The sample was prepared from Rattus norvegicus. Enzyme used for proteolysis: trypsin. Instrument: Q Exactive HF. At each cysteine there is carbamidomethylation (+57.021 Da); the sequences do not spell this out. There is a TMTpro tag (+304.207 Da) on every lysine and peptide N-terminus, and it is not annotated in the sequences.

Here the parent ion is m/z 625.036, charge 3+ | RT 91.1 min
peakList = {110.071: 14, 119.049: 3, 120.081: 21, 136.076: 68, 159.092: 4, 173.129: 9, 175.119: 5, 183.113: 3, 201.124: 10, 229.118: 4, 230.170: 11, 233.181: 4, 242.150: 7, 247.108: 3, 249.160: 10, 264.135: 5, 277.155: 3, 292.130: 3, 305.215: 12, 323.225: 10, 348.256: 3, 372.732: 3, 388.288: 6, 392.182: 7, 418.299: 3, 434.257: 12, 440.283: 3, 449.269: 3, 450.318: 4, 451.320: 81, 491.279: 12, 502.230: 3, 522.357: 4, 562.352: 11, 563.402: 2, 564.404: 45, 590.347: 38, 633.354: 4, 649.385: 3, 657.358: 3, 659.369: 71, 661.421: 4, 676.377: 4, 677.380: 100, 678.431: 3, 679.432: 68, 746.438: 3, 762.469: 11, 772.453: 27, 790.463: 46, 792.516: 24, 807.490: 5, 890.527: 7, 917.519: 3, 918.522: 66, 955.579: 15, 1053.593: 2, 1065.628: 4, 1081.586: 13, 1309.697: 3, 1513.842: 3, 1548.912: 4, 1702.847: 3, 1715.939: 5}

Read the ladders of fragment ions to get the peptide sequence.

Precursor record: m/z 625.036 | charge 3+ | neutral mass 1872.086 Da.

y series (read from the C-terminus; start 19.018, water plus a proton):
y1 451.320: +432.302 = K(+304.21)
y2 564.404: +113.084 = L/I
y3 679.432: +115.028 = D
y4 792.516: +113.084 = L/I
y5 955.579: +163.063 = Y
The whole peptide (MH+) lies 917.51 above the last y ion, matching an unresolved gap

In the b series, reading runs from the N-terminus and begins at a proton (1.007):
b1 434.257: +433.250 = E with the terminal +304.21
b2 491.279: +57.022 = G
b3 590.347: +99.068 = V
b4 677.380: +87.033 = S
b5 790.463: +113.083 = L/I
b6 918.522: +128.059 = Q
b7 1081.586: +163.064 = Y
b9 1309.697: +228.111 = tentatively D + L/I, or E + V, or M + P, order unknown
How far from the last b ion to MH+ minus water? 545.39 = tentatively K(+304.21) + L/I, order unknown

Match: EGVSIQYLDLK, calculated mass 1872.085 Da. Caveat: nothing in these steps tells L from I.

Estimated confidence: firm, 99%
Annotated peaks: y1 +K = 451.320 | y2 +L = 564.404 | y3 +D = 679.432 | y4 +L = 792.516 | y5 +Y = 955.579 | b1 +E = 434.257 | b2 +G = 491.279 | b3 +V = 590.347 | b4 +S = 677.380 | b5 +I = 790.463 | b6 +Q = 918.522 | b7 +Y = 1081.586 | b9 +LD = 1309.697 | y3-H2O = 661.421 | y6-H2O = 1065.628 | b4-H2O = 659.369 | b5-H2O = 772.453 | a3 = 562.352 | a4 = 649.385 | a5 = 762.469 | a6 = 890.527 | a7 = 1053.593 | int(SI-CO) = 173.129 | int(SI-H2O) = 183.113 | int(SI) = 201.124 | int(LD) = 229.118 | int(IQ) = 242.150 | int(YL-CO) = 249.160 | int(QY-CO) = 264.135 | int(YL) = 277.155 | int(QY) = 292.130 | int(YLD) = 392.182 | imm Y = 136.076 | cleaved tag = 305.215